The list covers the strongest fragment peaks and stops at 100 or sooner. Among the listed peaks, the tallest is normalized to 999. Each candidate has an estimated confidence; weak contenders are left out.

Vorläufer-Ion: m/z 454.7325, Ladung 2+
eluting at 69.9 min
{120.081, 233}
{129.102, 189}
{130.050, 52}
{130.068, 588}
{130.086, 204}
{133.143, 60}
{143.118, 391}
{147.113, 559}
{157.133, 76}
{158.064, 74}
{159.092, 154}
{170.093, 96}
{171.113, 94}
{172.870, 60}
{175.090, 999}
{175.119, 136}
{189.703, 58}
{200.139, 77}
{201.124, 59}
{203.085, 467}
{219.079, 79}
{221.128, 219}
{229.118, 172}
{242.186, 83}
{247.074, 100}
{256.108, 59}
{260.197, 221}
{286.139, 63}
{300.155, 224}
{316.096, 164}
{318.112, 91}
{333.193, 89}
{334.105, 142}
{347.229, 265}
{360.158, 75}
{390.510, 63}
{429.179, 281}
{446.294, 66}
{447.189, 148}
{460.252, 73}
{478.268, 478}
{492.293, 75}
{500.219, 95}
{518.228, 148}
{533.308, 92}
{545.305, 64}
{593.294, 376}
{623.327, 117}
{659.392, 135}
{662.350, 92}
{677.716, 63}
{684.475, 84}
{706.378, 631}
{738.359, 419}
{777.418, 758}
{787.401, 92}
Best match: MALDMSIK
Confidence: 99%
Chemical formula: C38H69N9O12S2 | Precursor error: -0.3 ppm | Observed mass: 907.450 Da | Residues the ladder does not order: none
Assigned peaks: 129.102 is y1-H2O, 130.086 is y1-NH3, 147.113 is y1, 175.090 is a2, 201.124 is internal SI, 203.085 is b2, 219.079 is internal MS, 229.118 is internal LD, 242.186 is y2-H2O, 247.074 is internal DM, 260.197 is y2, 300.155 is internal ALD, 316.096 is internal DMS-H2O, 334.105 is internal DMS, 347.229 is y3, 360.158 is internal LDM, 447.189 is internal LDMS, 478.268 is y4, 593.294 is y5, 706.378 is y6, 777.418 is y7

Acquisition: The sample derives from Marchantia polymorpha. Proteolytic enzyme: trypsin. Fragmentation was carried out by HCD, with Orbitrap Exploris 480 as the instrument.